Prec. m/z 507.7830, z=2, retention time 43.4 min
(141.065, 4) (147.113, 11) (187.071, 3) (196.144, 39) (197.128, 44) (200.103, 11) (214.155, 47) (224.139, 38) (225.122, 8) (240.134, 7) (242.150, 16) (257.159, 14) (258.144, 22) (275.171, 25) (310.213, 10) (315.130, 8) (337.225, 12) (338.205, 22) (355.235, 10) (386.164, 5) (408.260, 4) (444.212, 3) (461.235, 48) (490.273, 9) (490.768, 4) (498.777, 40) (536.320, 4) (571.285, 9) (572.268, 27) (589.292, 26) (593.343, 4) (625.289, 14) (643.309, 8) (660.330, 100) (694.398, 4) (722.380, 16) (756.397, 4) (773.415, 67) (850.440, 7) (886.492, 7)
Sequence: QLIAQGEQK
ID confidence: firm
Chemical formula: C43H75N13O15
Monoisotopic mass: 1013.5506 Da
Matched intensity: 82%
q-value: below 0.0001
Protein: Microtubule-binding protein (B9G79_12885, A0A1Z3NAC3)
Residues: 179-187
Observed mass: 1013.551 Da
Peak identities: 147.11 y1, 187.07 int GE, 200.10 int AQ, 214.16 a2, 224.14 b2-H2O, 225.12 b2-NH3, 242.15 b2, 257.16 y2-H2O, 258.14 y2-NH3, 275.17 y2, 315.13 int QGE, 337.23 b3-H2O, 338.21 b3-NH3, 355.24 b3, 386.16 int AQGE, 408.26 b4-H2O, 444.21 y4-NH3, 461.24 y4, 498.78 prec-H2O 2+, 536.32 b5-H2O, 571.29 y5-H2O, 572.27 y5-NH3, 589.29 y5, 593.34 b6-H2O, 643.31 y6-NH3, 660.33 y6, 722.38 b7-H2O, 773.42 y7, 850.44 b8-H2O, 886.49 y8

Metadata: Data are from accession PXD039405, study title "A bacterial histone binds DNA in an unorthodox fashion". Sample details: organism: Bdellovibrio bacteriovorus; material: cells; extract: whole cell extract; method: Q Exactive, HCD, 120 min gradient. Enzyme used for proteolysis: trypsin. The method of fragmentation was HCD.